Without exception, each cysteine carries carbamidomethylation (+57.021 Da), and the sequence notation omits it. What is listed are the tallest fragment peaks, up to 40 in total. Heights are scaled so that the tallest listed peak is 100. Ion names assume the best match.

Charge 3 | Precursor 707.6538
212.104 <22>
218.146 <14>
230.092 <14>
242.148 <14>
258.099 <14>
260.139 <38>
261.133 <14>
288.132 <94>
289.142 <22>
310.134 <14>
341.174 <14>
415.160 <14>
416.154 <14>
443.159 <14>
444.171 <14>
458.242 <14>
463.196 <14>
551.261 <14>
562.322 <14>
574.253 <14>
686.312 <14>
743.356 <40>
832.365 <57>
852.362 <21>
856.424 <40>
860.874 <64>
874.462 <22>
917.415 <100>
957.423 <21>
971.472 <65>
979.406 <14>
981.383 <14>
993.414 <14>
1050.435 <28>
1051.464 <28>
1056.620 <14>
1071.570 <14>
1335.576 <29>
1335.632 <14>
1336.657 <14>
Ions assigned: 1335.58 y12; 832.37 y15++; 860.87 y16++; 917.42 y17++; 288.13 b2; 458.24 b4; 574.25 y10-H2O++; 852.36 y16-NH3++; 979.41 b18-NH3++; 260.14 a2; 242.15 int AGL
Sequence: TWLGPCAGLDGHDENFGFK
Estimated confidence: uncertain, 60%
Could also be: other (uncertain, 40%)

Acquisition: The origin of the sample is Oncorhynchus mykiss. Experimental condition: material: posterior intestinal mucosa; treatment: Yersinia ruckeri biotype 1 (CSF007-82) bath exposure; time: 3 days post exposure; extract: FASP tryptic digest. Protease: trypsin. The measurements were made on TripleTOF 5600.